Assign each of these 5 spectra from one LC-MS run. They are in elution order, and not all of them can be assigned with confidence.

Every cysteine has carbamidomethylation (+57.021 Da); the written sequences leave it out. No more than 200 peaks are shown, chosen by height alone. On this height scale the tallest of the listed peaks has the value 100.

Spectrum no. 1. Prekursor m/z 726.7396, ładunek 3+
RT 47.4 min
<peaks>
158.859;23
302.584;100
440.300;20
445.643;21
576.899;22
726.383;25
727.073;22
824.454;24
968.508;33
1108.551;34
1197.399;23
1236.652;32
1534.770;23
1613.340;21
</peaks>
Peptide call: KLSEALAQVKDEQSYIVVR at M+2, probability 0.60 / something unlisted, probability 0.40
Measured neutral mass: 2177.197 Da (M+2 peak)
Labelled peaks:
1108.551: y9+
1236.652: y10+
824.454: y14++

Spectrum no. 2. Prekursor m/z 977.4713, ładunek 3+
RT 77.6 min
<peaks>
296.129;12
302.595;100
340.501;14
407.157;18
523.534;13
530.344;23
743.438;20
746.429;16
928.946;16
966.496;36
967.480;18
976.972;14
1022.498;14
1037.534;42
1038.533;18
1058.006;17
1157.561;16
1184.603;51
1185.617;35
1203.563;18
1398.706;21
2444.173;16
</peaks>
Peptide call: EPECVSLAWSADGQTLFAGYTDNKIR at M+2, probability 0.85 / something unlisted, probability 0.15
Mods: only the fixed ones | Monoisotopic mass: 2927.3760 Da | Taxon: Aspergillus brasiliensis | Measured neutral mass: 2929.392 Da (M+2 peak)
Labelled peaks:
530.344: y4+
746.429: y6+
966.496: y8+
1037.534: y9+
1184.603: y10+
1398.706: y12+
928.946: y17++
1157.561: y21++
1038.533: y9+ isotope

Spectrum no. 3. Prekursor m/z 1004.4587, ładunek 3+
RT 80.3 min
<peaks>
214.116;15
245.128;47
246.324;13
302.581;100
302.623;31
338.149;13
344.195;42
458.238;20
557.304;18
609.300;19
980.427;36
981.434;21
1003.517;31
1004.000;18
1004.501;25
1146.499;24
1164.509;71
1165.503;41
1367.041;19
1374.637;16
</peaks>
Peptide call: NVPFVPISGFNGDNM[+15.9949]LEPSPNCPW[+15.9949]YK, probability 0.35 / something unlisted, probability 0.65
Measured neutral mass: 3010.354 Da
Labelled peaks:
609.300: y4+
980.427: y7+
1164.509: y9+
214.116: b2+
458.238: b4+
557.304: b5+
1146.499: y9-H2O+
245.128: int(PF)
344.195: int(VPF)
981.434: y7+ isotope
1165.503: y9+ isotope

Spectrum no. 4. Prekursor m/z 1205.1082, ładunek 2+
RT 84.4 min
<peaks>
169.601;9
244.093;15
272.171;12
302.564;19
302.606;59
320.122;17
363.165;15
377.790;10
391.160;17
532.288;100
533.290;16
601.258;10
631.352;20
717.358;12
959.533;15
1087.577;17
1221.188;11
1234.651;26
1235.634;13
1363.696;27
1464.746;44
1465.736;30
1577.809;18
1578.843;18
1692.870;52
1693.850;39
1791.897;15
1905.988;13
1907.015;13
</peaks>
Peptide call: FDGALNVDLTEFQTNLVP[+15.9949]FPR, probability 0.70 / something unlisted, probability 0.30
Measured neutral mass: 2408.202 Da
Labelled peaks:
272.171: y2+
532.288: y4+
631.352: y5+
959.533: y8+
1087.577: y9+
1234.651: y10+
1363.696: y11+
1464.746: y12+
1577.809: y13+
1692.870: y14+
1791.897: y15+
1905.988: y16+
320.122: b3+
391.160: b4+
717.358: b7+
601.258: b6-NH3+
363.165: a4+
244.093: int(DGA)
533.290: y4+ isotope
1465.736: y12+ isotope

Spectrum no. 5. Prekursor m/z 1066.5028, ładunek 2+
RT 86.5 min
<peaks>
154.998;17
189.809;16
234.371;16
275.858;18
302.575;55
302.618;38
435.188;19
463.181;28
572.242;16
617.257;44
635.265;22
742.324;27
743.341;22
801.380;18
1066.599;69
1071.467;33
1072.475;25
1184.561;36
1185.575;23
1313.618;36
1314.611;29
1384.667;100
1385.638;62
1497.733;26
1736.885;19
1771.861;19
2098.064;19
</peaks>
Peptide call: LAFDDAIAELDTLSEESYK at M+2, probability 0.90
Mods: none | Monoisotopic mass: 2129.0052 Da | Taxon: Aspergillus brasiliensis | Measured neutral mass: 2130.991 Da (M+2 peak)
Labelled peaks:
742.324: y6+
1071.467: y9+
1184.561: y10+
1313.618: y11+
1384.667: y12+
1497.733: y13+
1072.475: y9+ isotope
1185.575: y10+ isotope
1314.611: y11+ isotope

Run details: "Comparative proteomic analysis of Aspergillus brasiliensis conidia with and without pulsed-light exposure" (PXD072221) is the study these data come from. The origin of the sample is Aspergillus brasiliensis CBS 101740. Sample details: strain: CBS 101740; material: conidia; treatment: untreated control; dose: 0 J/cm2. Peptides were produced with trypsin as the protease. MS/MS acquired on Q Exactive HF.